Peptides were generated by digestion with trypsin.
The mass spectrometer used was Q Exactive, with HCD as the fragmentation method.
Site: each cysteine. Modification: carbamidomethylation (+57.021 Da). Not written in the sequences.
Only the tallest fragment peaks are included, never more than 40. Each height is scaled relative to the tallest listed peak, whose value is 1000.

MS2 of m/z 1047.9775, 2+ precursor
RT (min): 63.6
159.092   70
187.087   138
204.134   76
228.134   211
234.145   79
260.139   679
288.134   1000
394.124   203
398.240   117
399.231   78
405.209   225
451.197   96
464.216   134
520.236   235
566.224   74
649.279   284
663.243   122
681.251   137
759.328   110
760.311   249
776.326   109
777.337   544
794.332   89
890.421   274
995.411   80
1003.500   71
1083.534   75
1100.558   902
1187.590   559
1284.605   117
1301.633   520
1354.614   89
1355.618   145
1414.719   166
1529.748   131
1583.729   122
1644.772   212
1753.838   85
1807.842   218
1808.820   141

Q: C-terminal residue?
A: Residue: lysine (K).

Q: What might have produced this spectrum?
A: TWYDDLNSPLIQEDGNSK
ID confidence: fairly confident, 90%

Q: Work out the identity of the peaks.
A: 234.145 -> y2; 405.209 -> y4; 520.236 -> y5; 649.279 -> y6; 777.337 -> y7; 890.421 -> y8; 1003.500 -> y9; 1100.558 -> y10; 1187.590 -> y11; 1301.633 -> y12; 1414.719 -> y13; 1529.748 -> y14; 1644.772 -> y15; 1807.842 -> y16; 288.134 -> b2; 451.197 -> b3; 566.224 -> b4; 681.251 -> b5; 794.332 -> b6; 995.411 -> b8; 759.328 -> y7-H2O; 760.311 -> y7-NH3; 1083.534 -> y10-NH3; 1284.605 -> y12-NH3; 663.243 -> b5-H2O; 776.326 -> b6-H2O; 260.139 -> a2; 228.134 -> int. LN; 394.124 -> int. YDD; 159.092 -> immonium W